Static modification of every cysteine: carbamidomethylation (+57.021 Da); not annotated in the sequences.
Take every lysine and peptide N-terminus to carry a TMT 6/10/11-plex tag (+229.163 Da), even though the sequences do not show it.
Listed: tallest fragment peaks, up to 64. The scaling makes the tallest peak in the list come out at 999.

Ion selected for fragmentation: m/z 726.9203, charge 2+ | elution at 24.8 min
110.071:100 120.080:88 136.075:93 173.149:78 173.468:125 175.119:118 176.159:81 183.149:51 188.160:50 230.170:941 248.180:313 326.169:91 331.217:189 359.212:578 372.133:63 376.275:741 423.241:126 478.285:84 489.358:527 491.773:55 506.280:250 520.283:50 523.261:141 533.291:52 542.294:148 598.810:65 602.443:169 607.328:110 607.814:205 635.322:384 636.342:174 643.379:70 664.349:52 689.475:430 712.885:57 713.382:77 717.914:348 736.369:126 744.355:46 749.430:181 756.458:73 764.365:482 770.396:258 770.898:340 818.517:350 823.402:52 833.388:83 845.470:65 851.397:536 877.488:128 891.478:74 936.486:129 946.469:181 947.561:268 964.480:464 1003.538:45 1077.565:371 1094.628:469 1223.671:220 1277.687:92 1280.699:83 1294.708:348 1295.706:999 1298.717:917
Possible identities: {"EFEESILK": 0.99}
Modifications: only the fixed ones | Elemental formula: C61[13C]8H111N11[15N]2O20 | Monoisotopic mass: 1451.8277 Da | Error: -1.2 ppm | Order taken from the database: none
Assigned peaks: 120.080 (immonium F); 230.170 (intact tag); 331.217 (a1); 359.212 (b1); 376.275 (y1); 478.285 (a2); 489.358 (y2); 506.280 (b2); 602.443 (y3); 607.328 (a3); 635.322 (b3); 689.475 (y4); 717.914 (parent-18^2+); 736.369 (a4); 764.365 (b4); 818.517 (y5); 823.402 (a5); 833.388 (b5-18); 851.397 (b5); 936.486 (a6); 946.469 (b6-18); 947.561 (y6); 964.480 (b6); 1077.565 (b7); 1094.628 (y7)

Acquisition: Sampled organism(s): Thermochaetoides thermophila. Sample details: strain: CGMCC 3.17990; material: mycelium; medium: CCM medium; time: 3 days growth; temperature: 30, 50 and 55 °C mixed in one TMT set; fraction: 8. Proteins were proteolysed with trypsin. Fragment spectra were generated by HCD and measured on Q Exactive Plus.